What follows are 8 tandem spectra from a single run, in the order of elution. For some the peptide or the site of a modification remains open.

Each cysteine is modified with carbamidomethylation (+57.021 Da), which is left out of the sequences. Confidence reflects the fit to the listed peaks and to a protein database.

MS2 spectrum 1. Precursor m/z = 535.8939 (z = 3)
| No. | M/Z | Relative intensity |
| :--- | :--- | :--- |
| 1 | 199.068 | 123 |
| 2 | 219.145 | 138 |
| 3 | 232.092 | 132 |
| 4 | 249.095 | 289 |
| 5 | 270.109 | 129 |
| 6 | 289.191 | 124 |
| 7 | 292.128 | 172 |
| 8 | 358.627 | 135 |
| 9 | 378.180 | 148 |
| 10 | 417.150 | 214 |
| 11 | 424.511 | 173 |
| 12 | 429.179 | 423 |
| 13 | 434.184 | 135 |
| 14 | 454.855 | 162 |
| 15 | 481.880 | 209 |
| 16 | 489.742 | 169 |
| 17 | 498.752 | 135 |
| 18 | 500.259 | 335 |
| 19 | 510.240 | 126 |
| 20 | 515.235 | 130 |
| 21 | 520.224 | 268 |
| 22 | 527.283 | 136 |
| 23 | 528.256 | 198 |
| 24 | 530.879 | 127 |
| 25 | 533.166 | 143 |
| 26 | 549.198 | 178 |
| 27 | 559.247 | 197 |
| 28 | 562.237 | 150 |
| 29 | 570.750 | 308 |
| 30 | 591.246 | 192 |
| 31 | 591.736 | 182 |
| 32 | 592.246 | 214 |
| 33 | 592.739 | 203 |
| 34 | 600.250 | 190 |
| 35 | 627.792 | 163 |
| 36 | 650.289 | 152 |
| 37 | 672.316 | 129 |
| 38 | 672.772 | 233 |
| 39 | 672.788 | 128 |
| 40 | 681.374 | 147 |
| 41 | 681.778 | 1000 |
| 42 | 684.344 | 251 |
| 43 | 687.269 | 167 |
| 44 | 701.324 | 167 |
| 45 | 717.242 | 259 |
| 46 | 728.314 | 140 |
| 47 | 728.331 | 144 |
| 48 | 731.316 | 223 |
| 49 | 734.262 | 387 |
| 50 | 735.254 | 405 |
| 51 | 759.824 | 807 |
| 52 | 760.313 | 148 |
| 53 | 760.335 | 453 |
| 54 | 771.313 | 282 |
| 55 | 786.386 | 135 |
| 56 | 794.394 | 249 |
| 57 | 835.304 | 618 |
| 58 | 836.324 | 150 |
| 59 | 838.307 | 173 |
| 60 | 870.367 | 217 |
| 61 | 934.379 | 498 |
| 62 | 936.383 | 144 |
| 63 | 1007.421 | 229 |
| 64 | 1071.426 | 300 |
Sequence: SGVYQHVTGEMM[Oxidation]GGH
Match probability: 0.80
Could also be: SGVYQHVTGEM[Oxidation]MGGH (0.15)
The doubt is over which residue is modified.
Precursor neutral mass: 1604.660 Da
Peaks accounted for (first sequence):
358.63  y7-H2O++
417.15  y4
454.86  y12+++
528.26  int VYQH
591.25  y11-H2O++
591.74  y11-NH3++
600.25  y11++
672.32  b6
672.77  y12-H2O++
681.78  y12++
731.32  y13++
734.26  y7
759.82  y14++
771.31  y8-CH4SO
835.30  y8
934.38  y9
1071.43  y10

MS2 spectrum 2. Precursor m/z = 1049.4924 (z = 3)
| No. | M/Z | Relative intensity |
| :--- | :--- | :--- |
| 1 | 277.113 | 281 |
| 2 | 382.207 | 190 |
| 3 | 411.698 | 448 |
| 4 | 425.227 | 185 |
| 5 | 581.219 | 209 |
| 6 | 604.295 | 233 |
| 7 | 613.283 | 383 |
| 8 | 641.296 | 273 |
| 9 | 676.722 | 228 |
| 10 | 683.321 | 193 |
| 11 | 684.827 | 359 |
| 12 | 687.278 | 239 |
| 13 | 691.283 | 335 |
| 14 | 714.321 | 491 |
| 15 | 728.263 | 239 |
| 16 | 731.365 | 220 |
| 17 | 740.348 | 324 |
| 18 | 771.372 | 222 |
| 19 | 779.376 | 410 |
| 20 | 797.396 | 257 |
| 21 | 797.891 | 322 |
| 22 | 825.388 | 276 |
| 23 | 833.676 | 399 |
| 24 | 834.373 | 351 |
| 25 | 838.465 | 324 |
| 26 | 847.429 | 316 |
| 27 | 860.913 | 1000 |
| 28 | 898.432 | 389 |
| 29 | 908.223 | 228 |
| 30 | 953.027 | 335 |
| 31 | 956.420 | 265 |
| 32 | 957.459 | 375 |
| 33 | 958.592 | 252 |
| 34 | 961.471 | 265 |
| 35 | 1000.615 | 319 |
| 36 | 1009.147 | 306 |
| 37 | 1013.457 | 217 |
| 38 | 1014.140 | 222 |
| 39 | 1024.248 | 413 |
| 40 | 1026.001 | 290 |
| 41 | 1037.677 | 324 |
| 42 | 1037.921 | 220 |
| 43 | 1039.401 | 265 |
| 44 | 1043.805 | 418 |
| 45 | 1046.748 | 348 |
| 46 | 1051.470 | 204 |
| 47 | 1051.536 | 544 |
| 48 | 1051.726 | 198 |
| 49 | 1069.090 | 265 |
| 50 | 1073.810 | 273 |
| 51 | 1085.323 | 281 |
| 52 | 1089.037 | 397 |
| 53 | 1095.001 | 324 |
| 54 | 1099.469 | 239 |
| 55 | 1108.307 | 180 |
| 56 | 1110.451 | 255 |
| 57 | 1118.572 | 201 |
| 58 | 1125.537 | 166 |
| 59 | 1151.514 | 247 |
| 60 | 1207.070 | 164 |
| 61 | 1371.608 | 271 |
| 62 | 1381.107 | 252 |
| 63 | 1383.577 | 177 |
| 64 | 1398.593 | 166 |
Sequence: unknown
Precursor neutral mass: 3145.455 Da

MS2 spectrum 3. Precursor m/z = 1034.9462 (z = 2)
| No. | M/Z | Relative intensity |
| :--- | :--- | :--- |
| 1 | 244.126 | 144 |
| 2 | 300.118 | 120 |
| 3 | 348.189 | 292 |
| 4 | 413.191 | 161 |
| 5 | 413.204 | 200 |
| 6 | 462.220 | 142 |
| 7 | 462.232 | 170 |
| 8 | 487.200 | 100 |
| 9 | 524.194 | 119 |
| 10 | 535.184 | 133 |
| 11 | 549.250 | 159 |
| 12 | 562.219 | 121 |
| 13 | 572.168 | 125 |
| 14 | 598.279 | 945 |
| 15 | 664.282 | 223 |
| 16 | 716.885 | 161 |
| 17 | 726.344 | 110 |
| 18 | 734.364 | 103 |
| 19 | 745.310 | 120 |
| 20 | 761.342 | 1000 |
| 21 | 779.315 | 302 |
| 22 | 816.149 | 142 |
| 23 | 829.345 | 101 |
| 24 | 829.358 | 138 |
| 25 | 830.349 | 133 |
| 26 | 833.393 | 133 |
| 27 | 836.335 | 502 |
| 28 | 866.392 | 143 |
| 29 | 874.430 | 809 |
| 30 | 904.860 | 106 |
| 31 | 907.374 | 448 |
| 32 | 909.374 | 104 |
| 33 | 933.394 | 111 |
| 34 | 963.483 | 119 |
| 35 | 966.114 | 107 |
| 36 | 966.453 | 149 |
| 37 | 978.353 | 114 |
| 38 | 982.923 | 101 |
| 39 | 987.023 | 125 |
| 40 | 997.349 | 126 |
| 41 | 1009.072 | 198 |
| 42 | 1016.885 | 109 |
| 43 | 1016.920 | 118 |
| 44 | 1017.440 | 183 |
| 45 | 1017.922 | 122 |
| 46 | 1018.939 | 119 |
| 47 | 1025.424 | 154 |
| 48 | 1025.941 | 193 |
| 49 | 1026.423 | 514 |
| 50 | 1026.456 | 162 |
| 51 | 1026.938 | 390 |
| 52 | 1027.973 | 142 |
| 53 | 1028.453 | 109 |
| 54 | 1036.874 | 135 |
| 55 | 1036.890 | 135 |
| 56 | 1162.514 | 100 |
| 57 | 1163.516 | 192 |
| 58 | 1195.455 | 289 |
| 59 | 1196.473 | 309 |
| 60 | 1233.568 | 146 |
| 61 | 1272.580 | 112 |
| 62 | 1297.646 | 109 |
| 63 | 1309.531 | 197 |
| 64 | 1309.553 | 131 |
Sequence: [Delta:H(2)C(2)]-LSDAGQYLCQAGDDSNSNK
Match probability: 0.90
Could also be: n/a
Modified residues: an acetaldehyde adduct on the N-terminus
Precursor neutral mass: 2067.878 Da
Peaks accounted for:
244.13  y2-NH3
348.19  y3
413.20  b4
462.23  y4
598.28  b6
664.28  y6
761.34  b7
779.32  y7
836.34  y8
874.43  b8
907.37  y9
1017.44  b9-NH3
1025.94  precursor-H2O++
1026.42  precursor-NH3++
1162.51  b10
1195.46  y11
1233.57  b11
1272.58  b12-H2O

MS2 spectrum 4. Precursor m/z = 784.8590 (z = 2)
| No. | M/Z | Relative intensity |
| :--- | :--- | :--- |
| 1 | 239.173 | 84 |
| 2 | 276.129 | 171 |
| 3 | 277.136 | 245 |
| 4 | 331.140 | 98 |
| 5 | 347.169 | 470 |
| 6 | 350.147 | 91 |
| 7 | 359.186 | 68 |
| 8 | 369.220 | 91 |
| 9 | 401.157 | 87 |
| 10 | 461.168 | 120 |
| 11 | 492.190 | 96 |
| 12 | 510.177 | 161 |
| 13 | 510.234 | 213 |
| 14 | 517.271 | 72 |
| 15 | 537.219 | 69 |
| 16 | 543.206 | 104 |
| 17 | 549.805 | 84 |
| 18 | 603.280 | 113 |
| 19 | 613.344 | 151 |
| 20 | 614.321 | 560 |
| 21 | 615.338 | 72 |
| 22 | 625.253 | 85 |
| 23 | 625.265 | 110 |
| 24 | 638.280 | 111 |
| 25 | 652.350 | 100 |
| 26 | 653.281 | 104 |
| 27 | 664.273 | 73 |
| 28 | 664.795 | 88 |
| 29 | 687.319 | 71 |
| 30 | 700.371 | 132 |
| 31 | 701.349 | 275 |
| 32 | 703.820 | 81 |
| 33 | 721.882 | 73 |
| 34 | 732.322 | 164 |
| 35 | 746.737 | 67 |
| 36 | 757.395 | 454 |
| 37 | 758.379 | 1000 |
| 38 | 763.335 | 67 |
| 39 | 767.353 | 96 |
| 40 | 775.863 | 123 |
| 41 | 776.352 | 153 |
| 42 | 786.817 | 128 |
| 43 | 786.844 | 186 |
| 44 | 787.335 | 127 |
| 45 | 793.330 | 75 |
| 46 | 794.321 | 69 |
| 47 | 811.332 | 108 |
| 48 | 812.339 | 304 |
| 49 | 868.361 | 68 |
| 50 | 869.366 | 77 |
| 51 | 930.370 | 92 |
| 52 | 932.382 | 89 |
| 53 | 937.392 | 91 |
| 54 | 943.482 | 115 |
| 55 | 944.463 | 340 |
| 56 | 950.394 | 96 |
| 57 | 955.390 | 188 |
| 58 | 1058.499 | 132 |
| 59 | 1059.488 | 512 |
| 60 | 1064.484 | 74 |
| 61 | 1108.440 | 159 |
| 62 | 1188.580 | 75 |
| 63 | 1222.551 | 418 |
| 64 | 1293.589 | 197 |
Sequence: FQAYDWGSPVQN[Deamidated]R
Match probability: 0.75
Could also be: FQAYDWGSPVQ[Deamidated]NR (0.20)
The doubt is over which residue is modified.
Precursor neutral mass: 1567.703 Da
Peaks accounted for (first sequence):
331.14  int WGS
347.17  b3
510.23  b4
517.27  y4
614.32  y5
625.27  b5
638.28  y11-H2O++
701.35  y6
758.38  y7
775.86  precursor-H2O++
776.35  precursor-NH3++
793.33  b6-H2O
794.32  b6-NH3
811.33  b6
868.36  b7
937.39  b8-H2O
944.46  y8
955.39  b8
1059.49  y9
1222.55  y10
1293.59  y11

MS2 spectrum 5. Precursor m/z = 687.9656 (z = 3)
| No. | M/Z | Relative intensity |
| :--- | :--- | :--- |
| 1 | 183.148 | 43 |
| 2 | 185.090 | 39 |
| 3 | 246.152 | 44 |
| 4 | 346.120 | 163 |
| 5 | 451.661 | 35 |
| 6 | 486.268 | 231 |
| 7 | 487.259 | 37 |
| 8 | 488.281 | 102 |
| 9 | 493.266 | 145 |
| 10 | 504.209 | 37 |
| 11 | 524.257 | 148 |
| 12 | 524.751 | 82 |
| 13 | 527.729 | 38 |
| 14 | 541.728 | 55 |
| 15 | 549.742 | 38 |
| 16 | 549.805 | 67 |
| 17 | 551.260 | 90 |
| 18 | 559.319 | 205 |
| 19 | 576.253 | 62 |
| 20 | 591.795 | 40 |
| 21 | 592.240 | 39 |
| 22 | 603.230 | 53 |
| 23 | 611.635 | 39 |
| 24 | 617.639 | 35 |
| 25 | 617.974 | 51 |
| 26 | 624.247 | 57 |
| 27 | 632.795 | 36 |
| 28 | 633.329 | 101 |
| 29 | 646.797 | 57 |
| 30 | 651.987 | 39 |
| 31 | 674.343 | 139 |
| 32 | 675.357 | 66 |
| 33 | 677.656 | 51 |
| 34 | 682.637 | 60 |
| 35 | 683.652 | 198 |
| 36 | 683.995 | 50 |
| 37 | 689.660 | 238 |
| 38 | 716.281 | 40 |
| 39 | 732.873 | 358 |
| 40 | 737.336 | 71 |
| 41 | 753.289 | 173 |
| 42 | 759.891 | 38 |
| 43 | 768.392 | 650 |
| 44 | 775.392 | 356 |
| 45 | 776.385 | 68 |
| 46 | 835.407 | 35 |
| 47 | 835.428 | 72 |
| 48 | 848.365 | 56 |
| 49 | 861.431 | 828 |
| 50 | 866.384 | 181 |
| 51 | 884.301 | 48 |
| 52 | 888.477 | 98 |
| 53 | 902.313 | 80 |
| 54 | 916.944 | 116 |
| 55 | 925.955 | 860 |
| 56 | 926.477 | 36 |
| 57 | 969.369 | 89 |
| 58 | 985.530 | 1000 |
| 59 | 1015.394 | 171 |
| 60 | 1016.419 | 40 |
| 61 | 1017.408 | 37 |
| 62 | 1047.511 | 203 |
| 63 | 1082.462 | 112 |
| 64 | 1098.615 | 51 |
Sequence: unassigned
Precursor neutral mass: 2060.875 Da

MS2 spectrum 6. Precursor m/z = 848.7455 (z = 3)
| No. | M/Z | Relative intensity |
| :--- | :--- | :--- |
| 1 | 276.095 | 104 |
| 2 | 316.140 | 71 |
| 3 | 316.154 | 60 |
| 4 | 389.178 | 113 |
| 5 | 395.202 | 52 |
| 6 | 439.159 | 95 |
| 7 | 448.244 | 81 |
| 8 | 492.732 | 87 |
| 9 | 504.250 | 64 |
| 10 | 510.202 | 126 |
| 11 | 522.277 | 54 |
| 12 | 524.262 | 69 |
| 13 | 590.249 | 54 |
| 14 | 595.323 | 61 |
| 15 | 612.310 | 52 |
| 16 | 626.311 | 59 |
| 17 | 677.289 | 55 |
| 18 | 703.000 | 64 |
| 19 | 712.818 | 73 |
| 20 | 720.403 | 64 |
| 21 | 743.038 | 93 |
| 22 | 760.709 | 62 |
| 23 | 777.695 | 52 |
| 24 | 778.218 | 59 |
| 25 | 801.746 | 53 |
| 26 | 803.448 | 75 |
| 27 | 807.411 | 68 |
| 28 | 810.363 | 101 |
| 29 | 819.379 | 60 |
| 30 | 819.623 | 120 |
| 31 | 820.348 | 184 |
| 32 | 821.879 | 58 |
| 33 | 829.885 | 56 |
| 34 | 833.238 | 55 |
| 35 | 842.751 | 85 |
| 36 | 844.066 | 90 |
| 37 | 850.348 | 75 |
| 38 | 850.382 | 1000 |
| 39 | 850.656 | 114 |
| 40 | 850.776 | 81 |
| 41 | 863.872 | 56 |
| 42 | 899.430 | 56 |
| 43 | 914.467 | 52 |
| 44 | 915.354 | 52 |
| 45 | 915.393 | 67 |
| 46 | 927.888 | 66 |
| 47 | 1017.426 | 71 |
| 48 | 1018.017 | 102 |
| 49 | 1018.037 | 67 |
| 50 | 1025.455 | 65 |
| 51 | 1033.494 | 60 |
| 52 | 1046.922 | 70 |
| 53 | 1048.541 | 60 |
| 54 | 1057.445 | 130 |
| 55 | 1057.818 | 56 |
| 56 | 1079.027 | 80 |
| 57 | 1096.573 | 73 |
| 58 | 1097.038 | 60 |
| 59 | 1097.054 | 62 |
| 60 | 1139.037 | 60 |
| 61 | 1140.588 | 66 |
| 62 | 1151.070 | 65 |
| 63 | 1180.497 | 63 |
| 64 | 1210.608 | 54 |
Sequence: not identified
Precursor neutral mass: 2543.215 Da

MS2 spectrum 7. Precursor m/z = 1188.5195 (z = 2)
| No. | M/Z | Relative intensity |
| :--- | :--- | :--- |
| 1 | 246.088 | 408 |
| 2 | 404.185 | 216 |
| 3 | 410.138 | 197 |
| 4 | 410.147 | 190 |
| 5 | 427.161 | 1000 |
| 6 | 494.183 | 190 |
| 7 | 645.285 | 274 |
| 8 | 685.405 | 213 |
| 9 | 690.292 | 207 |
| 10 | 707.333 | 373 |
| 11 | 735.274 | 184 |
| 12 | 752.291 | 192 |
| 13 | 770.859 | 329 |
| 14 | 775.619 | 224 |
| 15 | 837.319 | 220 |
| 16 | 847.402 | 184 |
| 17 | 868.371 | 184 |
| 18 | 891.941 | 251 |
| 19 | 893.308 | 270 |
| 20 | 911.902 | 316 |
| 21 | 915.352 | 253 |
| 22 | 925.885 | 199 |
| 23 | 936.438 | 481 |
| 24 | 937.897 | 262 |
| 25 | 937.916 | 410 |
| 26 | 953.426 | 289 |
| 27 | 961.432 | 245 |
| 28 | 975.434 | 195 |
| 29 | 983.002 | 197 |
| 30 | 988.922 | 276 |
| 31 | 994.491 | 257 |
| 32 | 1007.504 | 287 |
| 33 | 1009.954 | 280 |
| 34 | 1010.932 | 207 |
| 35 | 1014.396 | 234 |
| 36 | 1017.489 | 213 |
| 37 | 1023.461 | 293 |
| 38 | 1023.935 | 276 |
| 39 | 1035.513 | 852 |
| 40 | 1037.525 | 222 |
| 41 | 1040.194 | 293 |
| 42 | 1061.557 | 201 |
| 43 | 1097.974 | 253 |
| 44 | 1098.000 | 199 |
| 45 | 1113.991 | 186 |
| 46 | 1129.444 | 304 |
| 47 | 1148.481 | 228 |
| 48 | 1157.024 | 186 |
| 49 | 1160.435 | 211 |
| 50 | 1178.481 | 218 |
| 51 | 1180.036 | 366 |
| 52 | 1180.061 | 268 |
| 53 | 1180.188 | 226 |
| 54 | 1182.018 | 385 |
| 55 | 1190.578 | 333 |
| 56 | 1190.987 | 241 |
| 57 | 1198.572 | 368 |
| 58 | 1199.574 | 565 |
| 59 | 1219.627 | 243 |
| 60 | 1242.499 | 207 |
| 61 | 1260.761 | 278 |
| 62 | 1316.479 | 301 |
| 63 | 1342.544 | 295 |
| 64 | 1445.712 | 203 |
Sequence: ITYGQGSGTAVYNNNM[Oxidation]YVNMY
Match probability: 0.85
Could also be: something unlisted (0.15)
Modified residues: oxidation on M16
Precursor neutral mass: 2375.024 Da
Peaks accounted for:
410.14  y3-NH3
427.16  y3
707.33  b7
847.40  b9-H2O
936.44  b10
1017.49  b11-H2O
1035.51  b11
1178.48  y9
1198.57  b12

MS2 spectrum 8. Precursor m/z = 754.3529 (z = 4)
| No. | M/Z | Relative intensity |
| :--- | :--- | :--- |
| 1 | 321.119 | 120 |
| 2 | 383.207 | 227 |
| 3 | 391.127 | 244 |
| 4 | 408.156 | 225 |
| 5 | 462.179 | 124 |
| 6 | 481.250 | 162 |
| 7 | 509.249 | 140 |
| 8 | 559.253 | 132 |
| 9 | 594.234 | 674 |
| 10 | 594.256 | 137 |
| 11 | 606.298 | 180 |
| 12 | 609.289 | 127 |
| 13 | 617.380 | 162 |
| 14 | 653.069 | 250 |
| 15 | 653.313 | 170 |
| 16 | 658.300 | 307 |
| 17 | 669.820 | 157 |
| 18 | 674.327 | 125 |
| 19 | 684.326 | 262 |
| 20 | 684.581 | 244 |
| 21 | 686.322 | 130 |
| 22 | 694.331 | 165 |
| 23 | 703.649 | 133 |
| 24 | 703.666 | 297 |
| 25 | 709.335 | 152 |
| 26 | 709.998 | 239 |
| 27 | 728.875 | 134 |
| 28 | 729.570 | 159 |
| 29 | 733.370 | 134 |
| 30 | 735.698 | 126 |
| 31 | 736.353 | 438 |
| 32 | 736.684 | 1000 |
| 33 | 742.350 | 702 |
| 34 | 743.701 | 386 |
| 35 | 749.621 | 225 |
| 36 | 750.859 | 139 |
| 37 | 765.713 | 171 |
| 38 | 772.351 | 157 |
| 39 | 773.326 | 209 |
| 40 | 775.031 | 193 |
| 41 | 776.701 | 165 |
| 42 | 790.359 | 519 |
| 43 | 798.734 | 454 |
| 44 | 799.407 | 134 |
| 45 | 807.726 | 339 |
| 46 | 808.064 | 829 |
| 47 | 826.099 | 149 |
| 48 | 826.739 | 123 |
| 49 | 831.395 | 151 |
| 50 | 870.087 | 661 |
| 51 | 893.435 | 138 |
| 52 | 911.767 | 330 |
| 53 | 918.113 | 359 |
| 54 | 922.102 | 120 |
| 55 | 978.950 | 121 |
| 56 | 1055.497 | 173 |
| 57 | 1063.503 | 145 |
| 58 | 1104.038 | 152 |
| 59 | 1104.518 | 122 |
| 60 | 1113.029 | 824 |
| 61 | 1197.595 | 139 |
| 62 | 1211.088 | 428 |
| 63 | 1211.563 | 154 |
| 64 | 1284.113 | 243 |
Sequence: LGVHPLSCHGWVLGEHGDSSVPVWSGMN
Match probability: 0.90
Could also be: n/a
Modified residues: only the fixed ones
Precursor neutral mass: 3013.382 Da
Peaks accounted for:
321.12  y3
383.21  int PVW
391.13  y4-NH3
408.16  y4
462.18  int WSGM
594.23  y5
617.38  b6
658.30  int PVWSGM
709.34  b20+++
728.88  b13++
742.35  b21+++
772.35  y7-H2O
773.33  y7-NH3
790.36  y7
807.73  b23+++
808.06  b23+++ 13C
978.95  y18++
1063.50  y10
1104.04  b21-H2O++
1113.03  b21++
1211.09  b23++

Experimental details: The sample is from Homo sapiens. Recorded for this sample: material: esophagogastric junction tissue. The peptides come from proteins digested with trypsin. For these measurements the instrument was autoflex.